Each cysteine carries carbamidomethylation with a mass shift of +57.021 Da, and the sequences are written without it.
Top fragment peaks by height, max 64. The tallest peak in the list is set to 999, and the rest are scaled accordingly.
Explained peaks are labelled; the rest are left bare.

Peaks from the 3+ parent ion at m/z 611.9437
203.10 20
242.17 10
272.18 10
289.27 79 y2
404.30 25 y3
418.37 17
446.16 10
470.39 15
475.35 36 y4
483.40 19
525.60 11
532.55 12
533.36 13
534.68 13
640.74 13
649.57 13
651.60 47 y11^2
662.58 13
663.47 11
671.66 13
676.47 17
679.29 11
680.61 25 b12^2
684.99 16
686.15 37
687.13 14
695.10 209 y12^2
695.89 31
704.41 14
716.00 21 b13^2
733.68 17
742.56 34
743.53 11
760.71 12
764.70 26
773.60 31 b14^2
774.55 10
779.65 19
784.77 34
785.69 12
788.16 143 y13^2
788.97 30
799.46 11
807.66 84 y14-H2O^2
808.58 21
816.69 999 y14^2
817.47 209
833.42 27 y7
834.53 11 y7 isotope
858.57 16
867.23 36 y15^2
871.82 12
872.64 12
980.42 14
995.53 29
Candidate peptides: {"TTGWSAHIM(ox)EQTADNR": "secure, 99%"}
Modified residues: oxidation on M9
Molecular formula: C75H116N24O28S
Calculated mass: 1832.8112 Da
Precursor error: -1.0 ppm
Explained intensity: 67%
Bond coverage: 9 of 15
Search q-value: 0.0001
Precursor neutral mass: 1832.809 Da

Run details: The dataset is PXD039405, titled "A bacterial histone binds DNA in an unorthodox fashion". The proteins had been digested by trypsin. Fragmentation technique: CID. Fragments were measured at unit resolution, so match them within 0.5 m/z.